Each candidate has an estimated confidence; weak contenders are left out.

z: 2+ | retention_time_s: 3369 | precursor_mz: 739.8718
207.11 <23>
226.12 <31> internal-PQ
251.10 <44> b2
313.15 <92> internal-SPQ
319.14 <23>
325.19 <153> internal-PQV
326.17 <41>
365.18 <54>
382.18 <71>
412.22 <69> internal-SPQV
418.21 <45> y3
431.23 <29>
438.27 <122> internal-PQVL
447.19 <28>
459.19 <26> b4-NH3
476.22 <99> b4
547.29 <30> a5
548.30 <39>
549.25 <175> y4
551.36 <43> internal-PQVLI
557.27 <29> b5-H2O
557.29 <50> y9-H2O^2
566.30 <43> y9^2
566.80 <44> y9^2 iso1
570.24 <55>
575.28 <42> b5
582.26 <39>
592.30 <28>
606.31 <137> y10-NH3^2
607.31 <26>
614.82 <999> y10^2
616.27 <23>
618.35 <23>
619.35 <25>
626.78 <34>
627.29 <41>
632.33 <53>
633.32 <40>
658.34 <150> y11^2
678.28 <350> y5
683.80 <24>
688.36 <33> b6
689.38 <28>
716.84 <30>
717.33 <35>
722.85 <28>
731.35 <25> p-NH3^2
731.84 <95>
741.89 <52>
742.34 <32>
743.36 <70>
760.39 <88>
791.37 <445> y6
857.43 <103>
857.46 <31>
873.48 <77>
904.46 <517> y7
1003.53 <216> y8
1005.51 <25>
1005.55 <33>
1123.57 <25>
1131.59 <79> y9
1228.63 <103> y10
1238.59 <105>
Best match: YSPQVLIEMENR
Assignment confidence: 0.99
Mods: none
Formula: C64H103N17O21S
Error: +3.7 ppm
Matched intensity: 73%
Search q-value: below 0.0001
Order not shown by the fragments: E10-R12

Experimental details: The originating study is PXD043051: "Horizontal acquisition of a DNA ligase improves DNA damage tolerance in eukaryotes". In terms of species, the sample is from Adineta vaga. Conditions of this sample: material: whole animal soluble protein extract. The protease used was trypsin. Source instrument: timsTOF Pro.